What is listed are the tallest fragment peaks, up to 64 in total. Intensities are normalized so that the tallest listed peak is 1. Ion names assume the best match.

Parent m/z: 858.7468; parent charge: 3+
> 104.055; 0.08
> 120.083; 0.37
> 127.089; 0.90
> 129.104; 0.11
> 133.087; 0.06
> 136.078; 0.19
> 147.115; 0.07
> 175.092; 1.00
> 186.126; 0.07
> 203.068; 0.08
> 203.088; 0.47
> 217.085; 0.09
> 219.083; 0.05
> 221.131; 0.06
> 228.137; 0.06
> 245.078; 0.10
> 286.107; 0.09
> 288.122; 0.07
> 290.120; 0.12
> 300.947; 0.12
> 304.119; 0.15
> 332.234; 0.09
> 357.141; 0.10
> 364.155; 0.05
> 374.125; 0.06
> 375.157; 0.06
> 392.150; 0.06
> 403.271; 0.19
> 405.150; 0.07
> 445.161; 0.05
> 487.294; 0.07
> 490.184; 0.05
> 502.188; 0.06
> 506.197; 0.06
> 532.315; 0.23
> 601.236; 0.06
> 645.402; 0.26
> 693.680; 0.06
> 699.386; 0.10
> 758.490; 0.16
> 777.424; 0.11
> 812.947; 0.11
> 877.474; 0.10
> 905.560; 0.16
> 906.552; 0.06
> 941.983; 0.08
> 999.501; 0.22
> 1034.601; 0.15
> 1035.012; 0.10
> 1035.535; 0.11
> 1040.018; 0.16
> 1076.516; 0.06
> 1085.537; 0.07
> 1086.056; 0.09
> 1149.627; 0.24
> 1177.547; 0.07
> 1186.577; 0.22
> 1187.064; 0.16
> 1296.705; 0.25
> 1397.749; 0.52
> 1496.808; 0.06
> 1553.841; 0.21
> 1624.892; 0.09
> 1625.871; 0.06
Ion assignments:
a2: 175.092
y12: 1397.749
b2: 203.088
immonium F: 120.083
y6: 645.402
y11: 1296.705
y10: 1149.627
y5: 532.315
y22(2+): 1186.577
y18(2+): 999.501
y14: 1553.841
y4: 403.271
y7: 758.490
y8: 905.560
y9: 1034.601
internal SDT: 304.119
b3: 290.120
y1-H2O: 129.104
y14(2+): 777.424
y15(2+): 812.947
y16(2+): 877.474
y19(2+): 1035.012
y12(2+): 699.386
internal DE: 245.078
y3: 332.234
y15: 1624.892
internal DT: 217.085
internal SDT-H2O: 286.107
internal SD: 203.068
y17(2+): 941.983
immonium M: 104.055
y20(2+): 1085.537
internal DTA: 288.122
internal GK: 186.126
y1: 147.115
b4: 405.150
internal DEE: 374.125
y13: 1496.808
b5: 506.197
internal AGV: 228.137
internal FDE: 392.150
internal SDTA: 375.157
internal ADEE: 445.161
internal TFD: 364.155
internal MS: 219.083
Best candidate: AMSDTADEEAGVTFDEFIIEAGKK
Confidence: 99%
Chemical formula: C111H172N26O42S | Matched intensity: 74% | Bonds covered: 21 of 23 | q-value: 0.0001 | Protein: 5'-methylthioadenosine/S-adenosylhomocysteine nucleosidase (mtnN, A0AAW8RAX1) | Organism: Carnobacterium divergens | Order not shown by the fragments: A1-M2, G22-K23

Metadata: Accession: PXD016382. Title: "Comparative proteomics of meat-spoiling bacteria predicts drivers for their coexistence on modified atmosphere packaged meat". Recorded for this sample: material: bacterial cells; medium: meat simulation medium; time: exponential growth phase. Enzymatic digestion was performed using trypsin. Instrument: Q Exactive HF-X, HCD.